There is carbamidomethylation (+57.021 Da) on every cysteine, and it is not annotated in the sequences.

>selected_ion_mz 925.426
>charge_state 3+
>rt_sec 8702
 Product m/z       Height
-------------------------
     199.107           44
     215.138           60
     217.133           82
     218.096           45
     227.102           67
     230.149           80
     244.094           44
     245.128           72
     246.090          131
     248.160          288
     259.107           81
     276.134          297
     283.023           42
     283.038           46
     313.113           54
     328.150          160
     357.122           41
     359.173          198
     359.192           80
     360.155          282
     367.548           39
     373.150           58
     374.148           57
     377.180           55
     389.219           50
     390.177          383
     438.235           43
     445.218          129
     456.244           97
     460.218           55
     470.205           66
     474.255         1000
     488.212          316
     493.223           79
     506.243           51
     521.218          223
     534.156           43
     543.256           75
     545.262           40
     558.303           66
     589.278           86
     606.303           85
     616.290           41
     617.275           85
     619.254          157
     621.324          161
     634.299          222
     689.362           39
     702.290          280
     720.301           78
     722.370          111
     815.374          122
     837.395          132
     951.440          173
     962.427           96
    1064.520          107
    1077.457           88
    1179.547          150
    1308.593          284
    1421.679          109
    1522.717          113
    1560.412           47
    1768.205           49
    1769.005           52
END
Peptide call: FQNMIPFDQMTIEDLNDTFPETK (prob. 0.99)
PTMs: none
Formula: C123H184N28O41S2
Backbone bonds with an ion: 15 of 22
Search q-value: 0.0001
Measured neutral mass: 2773.256 Da
Identified fragments: 474.255 is y4, 390.177 is b3, 488.212 is internal PFDQ, 276.134 is b2, 248.160 is y2, 1308.593 is y11, 360.155 is internal PFD, 521.218 is b4, 634.299 is b5, 359.173 is internal NMI, 951.440 is y8, 621.324 is y5, 328.150 is internal PET, 619.254 is internal PFDQM, 1179.547 is y10, 837.395 is y7, 246.090 is internal NM, 1522.717 is y13, 722.370 is y6, 1421.679 is y12, 1064.520 is y9, 456.244 is y4-H2O, 606.303 is a5, 617.275 is b5-NH3, 217.133 is internal PF-CO, 259.107 is b2-NH3, 359.192 is y3-H2O, 230.149 is y2-H2O, 493.223 is a4, 720.301 is internal PFDQMT, 245.128 is internal PF, 227.102 is internal PE, 215.138 is internal TI, 373.150 is b3-NH3, 374.148 is internal QNM, 218.096 is internal NM-CO, 199.107 is internal PE-CO, 244.094 is internal DQ, 616.290 is b5-H2O

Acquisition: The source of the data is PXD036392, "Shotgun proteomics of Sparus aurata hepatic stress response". Derived from Sparus aurata. Experimental condition: material: liver; trial: net handling; time: 45 days. Digest: trypsin. Spectra from Q Exactive.